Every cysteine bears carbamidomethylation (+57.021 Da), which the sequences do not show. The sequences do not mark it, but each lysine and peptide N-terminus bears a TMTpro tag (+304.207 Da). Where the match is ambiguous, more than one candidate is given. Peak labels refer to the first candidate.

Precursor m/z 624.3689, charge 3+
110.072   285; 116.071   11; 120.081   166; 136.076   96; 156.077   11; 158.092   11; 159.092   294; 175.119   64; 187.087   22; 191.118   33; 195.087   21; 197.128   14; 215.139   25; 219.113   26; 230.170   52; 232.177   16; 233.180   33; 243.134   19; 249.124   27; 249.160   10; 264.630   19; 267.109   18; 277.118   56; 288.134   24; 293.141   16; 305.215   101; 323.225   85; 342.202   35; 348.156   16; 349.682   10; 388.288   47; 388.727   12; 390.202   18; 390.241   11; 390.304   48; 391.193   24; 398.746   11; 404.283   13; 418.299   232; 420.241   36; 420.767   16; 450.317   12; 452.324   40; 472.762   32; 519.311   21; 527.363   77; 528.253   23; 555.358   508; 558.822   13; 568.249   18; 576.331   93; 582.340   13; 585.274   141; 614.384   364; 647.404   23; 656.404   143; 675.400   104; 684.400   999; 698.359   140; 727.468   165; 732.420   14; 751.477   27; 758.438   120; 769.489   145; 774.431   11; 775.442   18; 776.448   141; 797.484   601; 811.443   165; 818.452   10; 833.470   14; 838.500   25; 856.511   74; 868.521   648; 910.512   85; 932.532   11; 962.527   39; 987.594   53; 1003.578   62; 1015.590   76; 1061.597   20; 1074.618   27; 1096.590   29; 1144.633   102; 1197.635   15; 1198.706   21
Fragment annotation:
ion	m/z
Imm-H	110.072
Imm-F	120.081
Imm-Y	136.076
AF-CO internal	191.118
EL-CO internal	215.139
AF internal	219.113
EL internal	243.134
FE-CO internal	249.124
HE internal	267.109
FE internal	277.118
cleaved tag	305.215
AFE internal	348.156
FEL internal	390.202
b4-H2O^2	390.241
a1	390.304
b1	418.299
y4-NH3^2	420.241
a2	527.363
b2	555.358
y2	614.384
a3	656.404
b3	684.400
y3	727.468
a4	769.489
b4	797.484
y4-H2O	838.500
y4	856.511
b5	868.521
a6	987.594
y5	1003.578
b6	1015.590
y6	1074.618
b7	1144.633
Best match: IHELAFELYK (confident)
Modifications: only the fixed ones; Formula: C77[13C]14H141N15[15N]4O22; Backbone bonds with an ion: 8 of 9; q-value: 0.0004; Protein's organism: Python bivittatus; Precursor neutral mass: 1870.085 Da; Residues whose order the peaks leave open: Y9-K10

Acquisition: Material from Python bivittatus was analysed. Conditions of this sample: material: heart ventricle tissue; mixed: pooled feeding timepoints (TMT multiplex). Peptides were produced with trypsin as the protease. Measurements were performed with Q Exactive HF-X as the instrument. The software merged each recognised isotope cluster into one peak at charge 1.